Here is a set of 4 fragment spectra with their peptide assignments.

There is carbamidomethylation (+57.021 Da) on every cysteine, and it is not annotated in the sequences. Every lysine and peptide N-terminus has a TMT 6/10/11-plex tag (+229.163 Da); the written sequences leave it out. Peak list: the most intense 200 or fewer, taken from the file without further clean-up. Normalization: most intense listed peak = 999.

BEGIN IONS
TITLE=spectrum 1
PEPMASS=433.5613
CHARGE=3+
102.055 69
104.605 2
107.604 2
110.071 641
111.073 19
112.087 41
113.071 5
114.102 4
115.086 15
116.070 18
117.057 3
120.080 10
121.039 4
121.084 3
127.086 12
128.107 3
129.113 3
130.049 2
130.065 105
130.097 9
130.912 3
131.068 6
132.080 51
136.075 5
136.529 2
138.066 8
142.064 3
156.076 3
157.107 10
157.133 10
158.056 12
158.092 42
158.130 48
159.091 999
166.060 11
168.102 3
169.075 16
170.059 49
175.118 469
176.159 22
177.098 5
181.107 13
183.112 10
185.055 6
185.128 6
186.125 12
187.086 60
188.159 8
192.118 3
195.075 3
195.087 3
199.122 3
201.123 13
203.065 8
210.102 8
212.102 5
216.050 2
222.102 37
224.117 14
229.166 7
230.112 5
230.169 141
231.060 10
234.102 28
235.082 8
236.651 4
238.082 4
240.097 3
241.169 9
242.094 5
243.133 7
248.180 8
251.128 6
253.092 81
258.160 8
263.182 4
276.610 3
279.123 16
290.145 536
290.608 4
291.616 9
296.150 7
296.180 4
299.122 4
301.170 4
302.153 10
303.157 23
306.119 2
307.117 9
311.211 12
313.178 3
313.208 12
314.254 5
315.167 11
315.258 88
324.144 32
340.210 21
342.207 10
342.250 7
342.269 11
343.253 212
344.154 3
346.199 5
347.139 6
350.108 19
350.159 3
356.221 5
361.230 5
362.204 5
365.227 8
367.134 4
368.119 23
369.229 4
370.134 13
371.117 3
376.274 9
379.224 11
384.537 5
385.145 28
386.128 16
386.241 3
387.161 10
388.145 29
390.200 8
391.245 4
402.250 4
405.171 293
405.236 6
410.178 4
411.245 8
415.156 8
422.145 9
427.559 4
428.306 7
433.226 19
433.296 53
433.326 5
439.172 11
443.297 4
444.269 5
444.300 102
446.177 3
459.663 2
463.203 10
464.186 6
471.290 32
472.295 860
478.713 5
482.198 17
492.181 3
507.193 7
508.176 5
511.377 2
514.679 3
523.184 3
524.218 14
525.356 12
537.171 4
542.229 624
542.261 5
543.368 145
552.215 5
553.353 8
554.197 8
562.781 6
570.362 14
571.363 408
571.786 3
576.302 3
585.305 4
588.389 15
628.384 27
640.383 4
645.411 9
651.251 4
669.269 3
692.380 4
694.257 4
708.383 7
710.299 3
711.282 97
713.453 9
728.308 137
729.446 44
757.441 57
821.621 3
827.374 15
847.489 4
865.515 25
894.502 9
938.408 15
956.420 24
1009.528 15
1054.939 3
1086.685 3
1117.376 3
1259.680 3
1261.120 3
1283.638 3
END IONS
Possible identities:
#1 IEVWHDDR 99%
Chemical formula: C55[13C]4H88N15[15N]O17
Calculated mass: 1297.6618 Da
Bond coverage: 7 of 7
Residues the ladder does not order: none
Peaks accounted for: immonium E at 102.055 | immonium H at 110.071 | immonium H+i at 111.073 | immonium R-NH3 at 112.087 | immonium R at 129.113 | y1-H2O at 157.107 | y1-NH3 at 158.092 | immonium W at 159.091 | y1 at 175.118 | int(DD-CO) at 203.065 | cleaved tag at 230.169 | int(DD) at 231.060 | int(HD) at 253.092 | y2 at 290.145 | int(WH-CO) at 296.150 | a1 at 315.258 | int(WH) at 324.144 | b1 at 343.253 | int(HDD) at 368.119 | y3-H2O at 387.161 | y3-NH3 at 388.145 | y3 at 405.171 | precursor-H2O(3+) at 427.559 | int(WHD) at 439.172 | a2 at 444.300 | b2 at 472.295 | y7(2+) at 478.713 | y4-H2O at 524.218 | y4 at 542.229 | a3 at 543.368 | b3-H2O at 553.353 | int(WHDD) at 554.197 | b7(2+) at 562.781 | b3 at 571.363 | y5-H2O at 710.299 | y5-NH3 at 711.282 | y5 at 728.308 | a4 at 729.446 | b4 at 757.441 | y6 at 827.374 | b5 at 894.502 | y7-H2O at 938.408 | y7 at 956.420 | b6 at 1009.528

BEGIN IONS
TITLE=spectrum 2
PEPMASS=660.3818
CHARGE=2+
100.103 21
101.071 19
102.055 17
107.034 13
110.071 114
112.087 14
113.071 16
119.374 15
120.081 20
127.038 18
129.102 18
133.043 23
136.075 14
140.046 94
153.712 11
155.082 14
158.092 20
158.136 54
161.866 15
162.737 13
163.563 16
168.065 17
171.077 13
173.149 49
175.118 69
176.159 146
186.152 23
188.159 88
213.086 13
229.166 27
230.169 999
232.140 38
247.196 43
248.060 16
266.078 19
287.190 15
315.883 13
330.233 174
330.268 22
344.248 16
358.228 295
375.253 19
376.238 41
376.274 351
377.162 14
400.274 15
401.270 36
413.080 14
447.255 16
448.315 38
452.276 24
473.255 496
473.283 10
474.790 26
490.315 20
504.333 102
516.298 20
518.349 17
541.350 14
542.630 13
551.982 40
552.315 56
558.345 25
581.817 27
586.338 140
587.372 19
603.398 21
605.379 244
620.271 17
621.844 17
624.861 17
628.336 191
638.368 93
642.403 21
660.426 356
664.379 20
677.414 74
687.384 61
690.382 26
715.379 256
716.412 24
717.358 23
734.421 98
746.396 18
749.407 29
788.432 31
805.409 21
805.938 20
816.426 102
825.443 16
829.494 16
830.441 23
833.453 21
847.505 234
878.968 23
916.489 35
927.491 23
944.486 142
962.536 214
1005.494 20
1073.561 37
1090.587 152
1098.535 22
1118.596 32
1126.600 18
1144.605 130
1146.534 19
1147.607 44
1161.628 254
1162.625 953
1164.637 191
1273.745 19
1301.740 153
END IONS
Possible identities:
#1 QDLETQK 99%
Chemical formula: C51[13C]8H100N12[15N]2O19
Calculated mass: 1318.7498 Da
Bond coverage: 6 of 6
Residues the ladder does not order: none
Peaks accounted for: immonium Q at 101.071 | immonium E at 102.055 | cleaved tag at 230.169 | a1 at 330.233 | b1 at 358.228 | y1 at 376.274 | b2 at 473.255 | y2 at 504.333 | a3 at 558.345 | b3 at 586.338 | y3-H2O at 587.372 | y3 at 605.379 | a4 at 687.384 | b4 at 715.379 | y4-H2O at 716.412 | y4 at 734.421 | a5 at 788.432 | b5 at 816.426 | y5-H2O at 829.494 | y5 at 847.505 | a6 at 916.489 | b6 at 944.486 | y6 at 962.536

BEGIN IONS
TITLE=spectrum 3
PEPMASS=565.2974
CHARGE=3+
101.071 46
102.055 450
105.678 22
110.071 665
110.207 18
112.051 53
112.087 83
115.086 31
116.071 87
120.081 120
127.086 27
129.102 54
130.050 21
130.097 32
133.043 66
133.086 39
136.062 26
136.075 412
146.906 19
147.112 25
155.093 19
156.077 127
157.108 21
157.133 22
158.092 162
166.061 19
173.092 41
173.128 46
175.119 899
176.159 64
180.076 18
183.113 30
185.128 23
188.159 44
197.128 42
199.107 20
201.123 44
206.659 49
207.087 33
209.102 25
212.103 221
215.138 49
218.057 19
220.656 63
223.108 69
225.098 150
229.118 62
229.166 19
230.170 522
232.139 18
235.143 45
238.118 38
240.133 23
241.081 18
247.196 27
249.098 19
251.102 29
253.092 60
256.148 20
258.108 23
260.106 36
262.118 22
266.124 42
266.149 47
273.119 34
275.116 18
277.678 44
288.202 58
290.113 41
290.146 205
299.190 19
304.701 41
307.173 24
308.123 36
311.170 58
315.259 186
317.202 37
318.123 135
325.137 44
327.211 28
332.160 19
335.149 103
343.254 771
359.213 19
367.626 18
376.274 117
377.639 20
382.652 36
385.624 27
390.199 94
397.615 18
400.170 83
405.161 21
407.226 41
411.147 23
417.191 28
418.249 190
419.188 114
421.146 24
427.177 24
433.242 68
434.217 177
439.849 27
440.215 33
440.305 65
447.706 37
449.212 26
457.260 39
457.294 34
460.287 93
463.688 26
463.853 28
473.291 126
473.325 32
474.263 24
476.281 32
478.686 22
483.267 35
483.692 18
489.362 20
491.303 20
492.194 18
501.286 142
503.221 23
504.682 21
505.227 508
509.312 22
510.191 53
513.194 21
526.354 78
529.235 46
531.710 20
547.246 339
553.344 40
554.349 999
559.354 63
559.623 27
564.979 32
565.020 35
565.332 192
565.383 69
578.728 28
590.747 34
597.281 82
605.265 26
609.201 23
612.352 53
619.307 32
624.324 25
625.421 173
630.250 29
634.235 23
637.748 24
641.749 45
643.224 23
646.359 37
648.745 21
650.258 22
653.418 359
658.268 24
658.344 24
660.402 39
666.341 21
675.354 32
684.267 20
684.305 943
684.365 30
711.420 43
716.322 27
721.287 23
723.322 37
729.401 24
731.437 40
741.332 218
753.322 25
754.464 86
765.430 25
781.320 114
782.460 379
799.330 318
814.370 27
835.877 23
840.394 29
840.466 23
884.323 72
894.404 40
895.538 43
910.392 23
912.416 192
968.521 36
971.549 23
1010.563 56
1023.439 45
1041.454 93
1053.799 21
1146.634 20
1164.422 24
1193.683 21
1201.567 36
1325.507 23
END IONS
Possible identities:
#1 LPNVELDHQEDR 99%
Chemical formula: C69[13C]4H117N20[15N]O25
Calculated mass: 1692.8634 Da
Bond coverage: 11 of 11
Residues the ladder does not order: none
Peaks accounted for: immonium Q at 101.071 | immonium E at 102.055 | immonium H at 110.071 | immonium R-NH3 at 112.087 | y1-H2O at 157.108 | y1-NH3 at 158.092 | y1 at 175.119 | int(VE-CO) at 201.123 | int(PN) at 212.103 | int(DH-CO) at 225.098 | int(VE) at 229.118 | cleaved tag at 230.170 | int(DH) at 253.092 | int(QE) at 258.108 | int(HQ) at 266.124 | y2-NH3 at 273.119 | y2 at 290.146 | int(PNV) at 311.170 | a1 at 315.259 | b1 at 343.254 | y6(2+) at 400.170 | y3 at 419.188 | int(PNVE) at 440.215 | b2 at 440.305 | y7-H2O(2+) at 447.706 | int(DHQE) at 510.191 | a3 at 526.354 | y4-H2O at 529.235 | y4 at 547.246 | b3 at 554.349 | precursor-NH3(3+) at 559.623 | a4 at 625.421 | b4 at 653.418 | y5 at 684.305 | a5 at 754.464 | b5-NH3 at 765.430 | y6-H2O at 781.320 | b5 at 782.460 | y6 at 799.330 | y7-H2O at 894.404 | b6 at 895.538 | y7 at 912.416 | b7 at 1010.563 | y8-H2O at 1023.439 | y8 at 1041.454

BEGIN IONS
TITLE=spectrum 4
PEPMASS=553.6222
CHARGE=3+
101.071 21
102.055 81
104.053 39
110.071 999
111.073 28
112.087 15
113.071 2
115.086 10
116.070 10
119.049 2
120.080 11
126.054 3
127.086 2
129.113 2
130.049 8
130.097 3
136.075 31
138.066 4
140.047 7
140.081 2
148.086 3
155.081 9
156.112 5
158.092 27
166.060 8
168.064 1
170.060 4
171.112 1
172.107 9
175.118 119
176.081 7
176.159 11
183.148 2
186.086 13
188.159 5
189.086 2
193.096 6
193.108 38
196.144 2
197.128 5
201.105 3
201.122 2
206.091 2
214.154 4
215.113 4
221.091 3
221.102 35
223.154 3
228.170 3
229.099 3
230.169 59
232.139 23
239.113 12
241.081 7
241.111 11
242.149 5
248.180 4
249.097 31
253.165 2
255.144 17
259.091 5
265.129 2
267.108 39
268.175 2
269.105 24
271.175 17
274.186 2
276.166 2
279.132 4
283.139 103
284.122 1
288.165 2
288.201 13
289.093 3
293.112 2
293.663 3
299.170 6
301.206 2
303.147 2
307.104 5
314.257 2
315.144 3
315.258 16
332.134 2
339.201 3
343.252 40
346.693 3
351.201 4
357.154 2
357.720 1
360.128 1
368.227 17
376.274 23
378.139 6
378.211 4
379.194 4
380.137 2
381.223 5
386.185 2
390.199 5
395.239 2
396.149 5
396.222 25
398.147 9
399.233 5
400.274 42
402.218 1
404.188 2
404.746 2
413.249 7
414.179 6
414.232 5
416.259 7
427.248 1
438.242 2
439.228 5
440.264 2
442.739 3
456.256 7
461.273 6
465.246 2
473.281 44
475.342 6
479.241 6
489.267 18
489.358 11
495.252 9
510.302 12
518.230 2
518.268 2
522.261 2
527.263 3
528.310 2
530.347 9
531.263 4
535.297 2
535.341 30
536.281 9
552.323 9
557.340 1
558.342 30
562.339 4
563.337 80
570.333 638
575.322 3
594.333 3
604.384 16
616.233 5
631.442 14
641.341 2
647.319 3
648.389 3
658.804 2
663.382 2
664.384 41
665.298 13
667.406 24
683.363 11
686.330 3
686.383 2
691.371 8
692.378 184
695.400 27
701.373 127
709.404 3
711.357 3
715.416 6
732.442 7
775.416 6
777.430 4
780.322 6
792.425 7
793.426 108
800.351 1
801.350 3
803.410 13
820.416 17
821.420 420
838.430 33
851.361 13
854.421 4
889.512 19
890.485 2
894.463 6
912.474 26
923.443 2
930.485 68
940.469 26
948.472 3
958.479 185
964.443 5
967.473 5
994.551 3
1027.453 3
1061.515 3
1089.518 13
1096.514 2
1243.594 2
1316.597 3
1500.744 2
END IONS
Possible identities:
#1 IGYEEHMPGQLR 99%
Chemical formula: C70[13C]4H116N19[15N]O21S
Calculated mass: 1657.8449 Da
Bond coverage: 11 of 11
Residues the ladder does not order: none
Peaks accounted for: immonium Q at 101.071 | immonium E at 102.055 | immonium M at 104.053 | immonium H at 110.071 | immonium H+i at 111.073 | immonium R-NH3 at 112.087 | int(PG-CO) at 127.086 | immonium R at 129.113 | immonium Y at 136.075 | int(PG) at 155.081 | y1-NH3 at 158.092 | y1 at 175.118 | int(GQ) at 186.086 | int(GY-CO) at 193.096 | int(MP-CO) at 201.105 | int(QL-CO) at 214.154 | int(GY) at 221.091 | int(MP) at 229.099 | cleaved tag at 230.169 | int(EH-CO) at 239.113 | int(EE-H2O) at 241.081 | int(HM-CO) at 241.111 | int(QL) at 242.149 | int(EH-H2O) at 249.097 | int(EE) at 259.091 | int(EH) at 267.108 | int(HM) at 269.105 | y2-NH3 at 271.175 | int(PGQ) at 283.139 | y2 at 288.201 | int(YE) at 293.112 | int(GQL) at 299.170 | a1 at 315.258 | b1 at 343.252 | int(EEH-H2O) at 378.139 | int(EHM-H2O) at 380.137 | int(EEH) at 396.149 | int(PGQL) at 396.222 | int(EHM) at 398.147 | y3-NH3 at 399.233 | b2 at 400.274 | int(MPGQ) at 414.179 | y3 at 416.259 | y4-NH3 at 456.256 | y4 at 473.281 | a3 at 535.341 | b3 at 563.337 | y5 at 570.333 | y11(2+) at 658.804 | a4 at 664.384 | b10(2+) at 686.330 | b4 at 692.378 | y6 at 701.373 | a5 at 793.426 | b5-H2O at 803.410 | b5 at 821.420 | y7 at 838.430 | a6 at 930.485 | b6-H2O at 940.469 | b6 at 958.479 | y8 at 967.473 | b7 at 1089.518 | y9 at 1096.514 | b9 at 1243.594 | y11 at 1316.597

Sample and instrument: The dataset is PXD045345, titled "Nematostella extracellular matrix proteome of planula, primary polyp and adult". The sample comes from Nematostella vectensis. Mesoglea decellularized with N-lauryl-sarcosinate and water washes; proteins solubilized in 1 M DTT at 90 °C, TCA precipitated, SP3 trypsin digestion, TMT10plex labelling pooled as TMT9plex, offline high pH RP fractionation, LC-MS/MS on Q Exactive. Peptides were generated by digestion with trypsin. MS used: Q Exactive.